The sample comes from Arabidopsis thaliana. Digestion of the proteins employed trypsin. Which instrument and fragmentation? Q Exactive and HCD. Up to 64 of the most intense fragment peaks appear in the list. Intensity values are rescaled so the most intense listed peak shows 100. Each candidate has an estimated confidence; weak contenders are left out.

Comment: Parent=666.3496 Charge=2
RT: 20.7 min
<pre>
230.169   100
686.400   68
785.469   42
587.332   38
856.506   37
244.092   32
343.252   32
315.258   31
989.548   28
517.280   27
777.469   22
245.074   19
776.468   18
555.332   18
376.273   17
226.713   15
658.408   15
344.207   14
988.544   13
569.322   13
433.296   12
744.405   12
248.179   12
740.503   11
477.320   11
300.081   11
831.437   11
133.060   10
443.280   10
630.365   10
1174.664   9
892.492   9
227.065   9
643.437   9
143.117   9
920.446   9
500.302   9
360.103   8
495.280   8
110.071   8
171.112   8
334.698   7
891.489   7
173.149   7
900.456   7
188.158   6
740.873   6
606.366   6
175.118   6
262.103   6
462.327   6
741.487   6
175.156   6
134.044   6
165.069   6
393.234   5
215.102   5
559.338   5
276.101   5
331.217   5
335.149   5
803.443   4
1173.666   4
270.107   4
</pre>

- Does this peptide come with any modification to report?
  Yes, it bears a TMT 6/10/11-plex tag on the N-terminus.

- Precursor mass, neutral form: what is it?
  1330.685 Da, obtained as 2 × (m/z − 1.00728).

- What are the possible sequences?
  (tmt)-NVGSVVAVDQD (prob. 99%)

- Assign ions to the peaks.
  134.044 → y1
262.103 → y2
443.280 → b2
500.302 → b3
587.332 → b4
686.400 → b5
785.469 → b6
856.506 → b7
244.092 → y2-18
245.074 → y2-17
360.103 → y3-17
569.322 → b4-18
559.338 → a4
658.408 → a5
230.169 → whole tag

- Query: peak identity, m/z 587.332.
  At m/z 587.332: b4, corresponding to the first 4 residues (NVGS), charge 1+.